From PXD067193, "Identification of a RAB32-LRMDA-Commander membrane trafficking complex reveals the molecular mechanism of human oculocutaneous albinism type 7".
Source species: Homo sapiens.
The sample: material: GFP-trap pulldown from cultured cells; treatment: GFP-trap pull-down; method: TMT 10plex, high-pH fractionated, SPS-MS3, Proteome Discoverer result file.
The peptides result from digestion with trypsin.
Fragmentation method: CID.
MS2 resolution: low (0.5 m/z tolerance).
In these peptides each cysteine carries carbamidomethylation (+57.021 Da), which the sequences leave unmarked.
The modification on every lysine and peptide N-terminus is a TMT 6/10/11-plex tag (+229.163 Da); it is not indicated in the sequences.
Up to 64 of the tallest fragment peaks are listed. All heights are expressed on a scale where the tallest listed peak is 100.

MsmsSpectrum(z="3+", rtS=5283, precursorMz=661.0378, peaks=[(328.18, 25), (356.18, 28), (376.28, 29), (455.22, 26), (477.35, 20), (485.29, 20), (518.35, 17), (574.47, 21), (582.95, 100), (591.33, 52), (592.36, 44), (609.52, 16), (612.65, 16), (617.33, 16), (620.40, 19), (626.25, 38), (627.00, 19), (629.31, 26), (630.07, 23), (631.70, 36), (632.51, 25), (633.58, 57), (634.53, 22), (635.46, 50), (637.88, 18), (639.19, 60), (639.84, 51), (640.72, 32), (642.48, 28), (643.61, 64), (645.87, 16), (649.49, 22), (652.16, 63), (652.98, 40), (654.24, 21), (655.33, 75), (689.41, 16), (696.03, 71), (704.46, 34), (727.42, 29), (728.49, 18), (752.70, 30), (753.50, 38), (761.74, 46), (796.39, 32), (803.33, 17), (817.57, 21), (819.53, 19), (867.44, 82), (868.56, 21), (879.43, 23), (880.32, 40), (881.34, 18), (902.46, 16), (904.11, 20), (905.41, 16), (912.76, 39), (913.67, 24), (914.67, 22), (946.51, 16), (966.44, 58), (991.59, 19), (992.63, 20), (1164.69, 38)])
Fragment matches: 376.28 = y1 +K, 477.35 = y2 +T, 591.33 = y3 +N, 704.46 = y4 +L, 817.57 = y5 +I, 946.51 = y6 +E, 485.29 = b2 +VR, 518.35 = b6(2+), 1164.69 = b7 +E, 582.95 = b7(2+), 639.19 = b8(2+) +I, 696.03 = b9(2+) +L, 803.33 = b11(2+) +NT, 655.33 = precursor-H2O(3+)
Suggested sequence: VREEYEEILNTK, probability 0.99
PTMs: only the fixed ones; Chemical formula: C82[13C]8H147N19[15N]2O28; Theoretical neutral mass: 1980.0934 Da; Error: -0.9 ppm; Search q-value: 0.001; Order not shown by the fragments: V1-R2, E3-E6